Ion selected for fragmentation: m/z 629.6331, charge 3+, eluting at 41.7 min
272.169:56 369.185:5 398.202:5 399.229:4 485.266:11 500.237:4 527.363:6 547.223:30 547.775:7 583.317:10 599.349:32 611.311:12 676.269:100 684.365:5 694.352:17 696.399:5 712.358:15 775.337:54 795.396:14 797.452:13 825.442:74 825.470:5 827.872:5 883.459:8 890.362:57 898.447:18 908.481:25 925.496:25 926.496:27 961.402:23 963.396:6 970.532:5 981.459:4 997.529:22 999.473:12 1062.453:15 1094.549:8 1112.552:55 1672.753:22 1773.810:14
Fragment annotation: 676.269 y5 | 825.442 b7 | 890.362 y7 | 272.169 y2 | 1112.552 b10 | 775.337 y6 | 599.349 b5 | 547.223 y4 | 926.496 b8 | 908.481 b8-18 | 961.402 y8 | 997.529 b9 | 1672.753 y14 | 1062.453 y9 | 1773.810 y15 | 797.452 a7 | 1094.549 b10-18 | 547.775 b10-18(2+) | 827.872 y14-18(2+) | 369.185 y3-18 | 696.399 b6
ID: LTLRDPETADVEC(cam)DPR
Certainty: 0.99
Elemental formula: C77H127N23O30S
Calculated mass: 1885.8840 Da
Explained intensity: 78%
Bond coverage: 11 of 15
Residues whose order the peaks leave open: L3-D5, C13-D14, P15-R16

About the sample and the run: Protease for the digest: trypsin. Spectrometer: timsTOF Pro.